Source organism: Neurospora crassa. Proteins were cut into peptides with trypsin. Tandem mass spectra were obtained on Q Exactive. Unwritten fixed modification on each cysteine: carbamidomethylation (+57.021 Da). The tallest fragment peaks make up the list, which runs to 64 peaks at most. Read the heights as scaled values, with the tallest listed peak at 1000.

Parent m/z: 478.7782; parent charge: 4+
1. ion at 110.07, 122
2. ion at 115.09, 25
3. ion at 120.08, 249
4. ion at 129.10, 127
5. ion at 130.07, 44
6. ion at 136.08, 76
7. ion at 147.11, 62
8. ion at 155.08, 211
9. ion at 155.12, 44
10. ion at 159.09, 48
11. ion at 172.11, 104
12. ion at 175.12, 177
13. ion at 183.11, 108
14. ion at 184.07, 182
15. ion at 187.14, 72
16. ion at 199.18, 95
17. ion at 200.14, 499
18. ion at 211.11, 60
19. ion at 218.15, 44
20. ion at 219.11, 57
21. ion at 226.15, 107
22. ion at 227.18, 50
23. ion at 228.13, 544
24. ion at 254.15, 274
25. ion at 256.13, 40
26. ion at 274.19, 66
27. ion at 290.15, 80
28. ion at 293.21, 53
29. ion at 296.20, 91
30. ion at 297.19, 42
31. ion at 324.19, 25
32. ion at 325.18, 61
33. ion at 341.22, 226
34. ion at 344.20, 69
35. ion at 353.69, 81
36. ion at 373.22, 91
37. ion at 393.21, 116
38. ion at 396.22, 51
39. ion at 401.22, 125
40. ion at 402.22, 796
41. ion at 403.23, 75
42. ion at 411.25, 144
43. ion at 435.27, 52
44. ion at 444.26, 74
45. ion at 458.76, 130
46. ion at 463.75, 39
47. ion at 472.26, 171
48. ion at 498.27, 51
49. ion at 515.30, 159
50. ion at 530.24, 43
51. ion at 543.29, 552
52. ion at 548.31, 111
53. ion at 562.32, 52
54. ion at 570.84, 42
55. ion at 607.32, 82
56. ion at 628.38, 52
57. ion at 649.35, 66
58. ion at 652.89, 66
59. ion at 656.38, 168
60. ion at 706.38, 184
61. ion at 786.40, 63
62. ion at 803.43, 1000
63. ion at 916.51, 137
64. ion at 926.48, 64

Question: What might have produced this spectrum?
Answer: PGVFAAIINILPGTHHVR
Certainty: 99%

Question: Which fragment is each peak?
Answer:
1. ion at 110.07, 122 immonium H
2. ion at 115.09, 25 none
3. ion at 120.08, 249 immonium F
4. ion at 129.10, 127 none
5. ion at 130.07, 44 none
6. ion at 136.08, 76 none
7. ion at 147.11, 62 none
8. ion at 155.08, 211 b2
9. ion at 155.12, 44 none
10. ion at 159.09, 48 none
11. ion at 172.11, 104 none
12. ion at 175.12, 177 y1
13. ion at 183.11, 108 none
14. ion at 184.07, 182 none
15. ion at 187.14, 72 none
16. ion at 199.18, 95 internal II-CO
17. ion at 200.14, 499 internal IN-CO
18. ion at 211.11, 60 none
19. ion at 218.15, 44 none
20. ion at 219.11, 57 internal FA
21. ion at 226.15, 107 a3
22. ion at 227.18, 50 internal II
23. ion at 228.13, 544 internal IN
24. ion at 254.15, 274 b3
25. ion at 256.13, 40 internal PGT
26. ion at 274.19, 66 y2
27. ion at 290.15, 80 internal FAA
28. ion at 293.21, 53 none
29. ion at 296.20, 91 none
30. ion at 297.19, 42 none
31. ion at 324.19, 25 none
32. ion at 325.18, 61 none
33. ion at 341.22, 226 internal IIN
34. ion at 344.20, 69 none
35. ion at 353.69, 81 y6^2
36. ion at 373.22, 91 a4
37. ion at 393.21, 116 y7-H2O^2
38. ion at 396.22, 51 none
39. ion at 401.22, 125 b4
40. ion at 402.22, 796 y7^2
41. ion at 403.23, 75 none
42. ion at 411.25, 144 y3
43. ion at 435.27, 52 none
44. ion at 444.26, 74 a5
45. ion at 458.76, 130 y8^2
46. ion at 463.75, 39 none
47. ion at 472.26, 171 b5
48. ion at 498.27, 51 none
49. ion at 515.30, 159 y9^2
50. ion at 530.24, 43 internal PGTHH
51. ion at 543.29, 552 b6
52. ion at 548.31, 111 y4
53. ion at 562.32, 52 none
54. ion at 570.84, 42 none
55. ion at 607.32, 82 none
56. ion at 628.38, 52 none
57. ion at 649.35, 66 y5
58. ion at 652.89, 66 none
59. ion at 656.38, 168 b7
60. ion at 706.38, 184 y6
61. ion at 786.40, 63 y7-NH3
62. ion at 803.43, 1000 y7
63. ion at 916.51, 137 y8
64. ion at 926.48, 64 none